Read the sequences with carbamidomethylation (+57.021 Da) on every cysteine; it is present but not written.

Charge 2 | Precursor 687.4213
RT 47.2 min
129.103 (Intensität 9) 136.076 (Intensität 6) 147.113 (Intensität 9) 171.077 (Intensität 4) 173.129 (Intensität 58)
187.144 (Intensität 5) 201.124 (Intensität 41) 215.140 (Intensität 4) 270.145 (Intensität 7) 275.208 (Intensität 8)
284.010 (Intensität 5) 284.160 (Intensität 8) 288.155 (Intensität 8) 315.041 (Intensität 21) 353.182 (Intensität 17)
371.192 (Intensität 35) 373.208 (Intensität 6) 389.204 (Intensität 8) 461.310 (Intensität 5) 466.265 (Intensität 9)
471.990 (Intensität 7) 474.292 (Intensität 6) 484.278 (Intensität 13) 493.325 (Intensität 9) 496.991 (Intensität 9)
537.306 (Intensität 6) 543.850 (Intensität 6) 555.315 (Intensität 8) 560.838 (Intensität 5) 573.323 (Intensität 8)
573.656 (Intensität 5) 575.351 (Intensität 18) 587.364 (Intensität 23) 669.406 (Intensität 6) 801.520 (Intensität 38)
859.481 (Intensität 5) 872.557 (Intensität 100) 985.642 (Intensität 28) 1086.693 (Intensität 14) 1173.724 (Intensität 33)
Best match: SLSTIAILNSVKK
How sure: secure
Other contenders: none
Modified residues: none | Chemical formula: C61H112N16O19 | Precursor error: -0.7 ppm | Protein: Condensin-2 complex subunit D3 (NCAPD3, P42695) | Neutral mass: 1372.828 Da | Stretches of unproven order: S1-L2, S10-V11
Marked peaks: {"129.103": "y_1-H2O", "147.113": "y_1", "173.129": "a_2", "187.144": "TI-CO internal", "201.124": "b_2", "215.140": "TI internal", "270.145": "b_3-H2O", "275.208": "y_2", "288.155": "b_3", "371.192": "b_4-H2O", "373.208": "STIA internal", "389.204": "b_4", "461.310": "y_4", "484.278": "b_5-H2O", "493.325": "y_9²⁺", "543.850": "y_10²⁺", "555.315": "b_6-H2O", "573.323": "b_6", "575.351": "y_5", "587.364": "y_11²⁺", "801.520": "y_7", "872.557": "y_8", "985.642": "y_9", "1086.693": "y_10", "1173.724": "y_11"}

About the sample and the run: Sample from Homo sapiens. The data were collected using HCD fragmentation.